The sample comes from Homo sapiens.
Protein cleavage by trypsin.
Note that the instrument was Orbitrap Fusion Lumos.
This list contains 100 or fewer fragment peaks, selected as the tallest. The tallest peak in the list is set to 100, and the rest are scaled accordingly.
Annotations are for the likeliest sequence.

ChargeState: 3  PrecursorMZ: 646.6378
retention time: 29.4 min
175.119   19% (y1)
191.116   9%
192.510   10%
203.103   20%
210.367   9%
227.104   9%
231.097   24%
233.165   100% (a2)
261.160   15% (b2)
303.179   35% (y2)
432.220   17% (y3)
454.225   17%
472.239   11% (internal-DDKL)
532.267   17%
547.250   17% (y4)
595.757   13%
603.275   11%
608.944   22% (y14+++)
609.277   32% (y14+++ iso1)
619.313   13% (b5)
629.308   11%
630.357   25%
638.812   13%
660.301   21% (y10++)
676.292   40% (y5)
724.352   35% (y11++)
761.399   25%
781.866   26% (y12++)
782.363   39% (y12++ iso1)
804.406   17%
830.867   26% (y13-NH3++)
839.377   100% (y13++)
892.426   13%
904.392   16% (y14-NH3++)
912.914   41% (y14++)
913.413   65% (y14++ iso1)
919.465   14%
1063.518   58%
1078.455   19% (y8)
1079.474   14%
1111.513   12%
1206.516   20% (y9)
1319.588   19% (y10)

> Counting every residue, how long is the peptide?
Its length is 15 residues.

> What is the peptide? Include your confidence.
LFDDKLQNC[Carbamidomethyl]KEDEQR, 0.99